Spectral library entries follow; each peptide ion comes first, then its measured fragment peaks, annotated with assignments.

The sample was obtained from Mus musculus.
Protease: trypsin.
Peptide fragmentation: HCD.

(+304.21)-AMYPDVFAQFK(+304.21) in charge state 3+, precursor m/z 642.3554
110.071 11
120.081 92 imm. F
136.076 14 imm. Y
159.092 7
200.103 9 int(AQ)
210.160 12
213.087 36 int(PD)
230.170 9
231.113 7
233.179 5
284.160 10
305.214 13 tag ion
312.156 9 int(PDV)
323.225 17
354.722 9
376.252 12 b1
404.283 6
418.299 8
451.321 80 y1
507.294 32 b2
598.389 51 y2
610.363 5
617.359 6
637.399 12
652.399 6
670.357 77 b3
707.402 7
708.442 7 y3-H2O
709.422 14 y3-NH3
726.449 15 y3
730.444 5
739.432 5
797.484 12 y4
812.892 8
824.468 7
881.432 6
882.436 100 b5
944.554 6 y5
981.504 36 b6
1128.562 6
Chance of being right: 99%

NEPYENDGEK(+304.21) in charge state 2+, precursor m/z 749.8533
110.071 17
136.076 26 imm. Y
199.072 13
216.098 29 a2
233.129 89 int(PY-CO)
233.180 13
244.093 21 b2
261.123 47 int(PY)
276.167 10
293.114 15 int(YE)
305.214 16 tag ion
341.146 17 b3
388.291 14
390.166 29 int(EPY)
405.244 11
451.321 98 y1
504.209 17 b4
562.355 11 y2-H2O
571.269 11 y7-NH3(2+)
580.365 22 y2
619.236 22 int(PYEND)
619.307 11 y8-H2O(2+)
628.310 52 y8(2+)
637.386 100 y3
649.279 12
740.895 48
752.413 33 y4
849.432 11 y5-NH3
866.456 81 y5
977.485 13 y6-H2O
995.498 36 y6
1158.564 13 y7
1255.617 21 y8
1318.662 11
1319.649 24
1320.644 26
1336.677 14
1337.670 21
1338.553 15
1341.675 23
Chance of being right: 99%